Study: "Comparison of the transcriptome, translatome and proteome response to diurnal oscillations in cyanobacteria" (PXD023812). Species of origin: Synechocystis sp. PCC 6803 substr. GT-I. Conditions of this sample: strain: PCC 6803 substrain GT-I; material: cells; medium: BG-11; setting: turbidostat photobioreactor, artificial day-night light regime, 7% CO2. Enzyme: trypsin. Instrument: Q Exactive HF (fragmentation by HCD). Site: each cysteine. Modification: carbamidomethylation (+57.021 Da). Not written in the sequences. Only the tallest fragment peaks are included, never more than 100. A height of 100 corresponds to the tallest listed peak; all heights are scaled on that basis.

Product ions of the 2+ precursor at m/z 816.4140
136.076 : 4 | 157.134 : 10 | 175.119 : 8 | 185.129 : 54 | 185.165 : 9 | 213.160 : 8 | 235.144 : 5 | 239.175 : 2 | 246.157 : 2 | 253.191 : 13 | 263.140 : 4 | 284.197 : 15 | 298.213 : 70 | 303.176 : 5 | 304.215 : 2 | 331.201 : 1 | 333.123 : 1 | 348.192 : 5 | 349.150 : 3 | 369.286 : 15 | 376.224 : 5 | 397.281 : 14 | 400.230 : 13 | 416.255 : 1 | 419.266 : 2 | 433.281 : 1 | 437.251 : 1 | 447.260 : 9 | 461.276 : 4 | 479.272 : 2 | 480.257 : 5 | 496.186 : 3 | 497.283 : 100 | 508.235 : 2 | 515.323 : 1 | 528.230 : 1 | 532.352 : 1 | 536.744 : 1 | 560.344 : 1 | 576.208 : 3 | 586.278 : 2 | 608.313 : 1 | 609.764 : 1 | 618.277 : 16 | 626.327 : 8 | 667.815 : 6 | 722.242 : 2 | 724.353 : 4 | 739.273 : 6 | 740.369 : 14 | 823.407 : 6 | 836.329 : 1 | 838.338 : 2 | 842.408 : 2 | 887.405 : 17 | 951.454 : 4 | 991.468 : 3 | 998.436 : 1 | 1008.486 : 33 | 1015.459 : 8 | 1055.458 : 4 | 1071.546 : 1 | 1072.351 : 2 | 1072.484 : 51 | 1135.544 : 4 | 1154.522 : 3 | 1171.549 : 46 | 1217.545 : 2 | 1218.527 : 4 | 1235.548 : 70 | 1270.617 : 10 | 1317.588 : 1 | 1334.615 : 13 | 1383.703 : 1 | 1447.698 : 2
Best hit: IALVYGQM(ox)NEPPGAR, 99%
Modifications: oxidation on M8; Chemical formula: C71H114N20O22S; Precursor error: -0.2 ppm; Intensity explained: 92%; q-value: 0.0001; Neutral mass: 1630.813 Da
Fragment matches: 136.076 -> Y immonium; 157.134 -> a2; 175.119 -> y1; 185.129 -> b2; 185.165 -> int(LV-CO); 213.160 -> int(LV); 235.144 -> int(VY-CO); 246.157 -> y2; 263.140 -> int(VY); 284.197 -> int(ALV); 298.213 -> b3; 303.176 -> y3; 333.123 -> int(GQM(ox)); 349.150 -> int(YGQ); 369.286 -> a4; 376.224 -> int(LVY); 397.281 -> b4; 400.230 -> y4; 447.260 -> int(ALVY); 480.257 -> y5-NH3; 496.186 -> int(YGQM(ox)); 497.283 -> y5; 508.235 -> y9 2+; 528.230 -> y10-NH3 2+; 532.352 -> a5; 536.744 -> y10 2+; 560.344 -> b5; 586.278 -> y11-CH4SO 2+; 608.313 -> y6-H2O; 609.764 -> y11-NH3 2+; 618.277 -> y11 2+; 626.327 -> y6; 667.815 -> y12 2+; 724.353 -> y13 2+; 740.369 -> y7; 823.407 -> y8-CH4SO; 887.405 -> y8; 998.436 -> y9-NH3; 1008.486 -> y10-CH4SO; 1015.459 -> y9; 1055.458 -> y10-NH3; 1071.546 -> b10-CH4SO; 1072.484 -> y10; 1135.544 -> b10; 1171.549 -> y11-CH4SO; 1217.545 -> y11-H2O; 1218.527 -> y11-NH3; 1235.548 -> y11; 1270.617 -> y12-CH4SO; 1317.588 -> y12-NH3; 1334.615 -> y12; 1383.703 -> y13-CH4SO; 1447.698 -> y13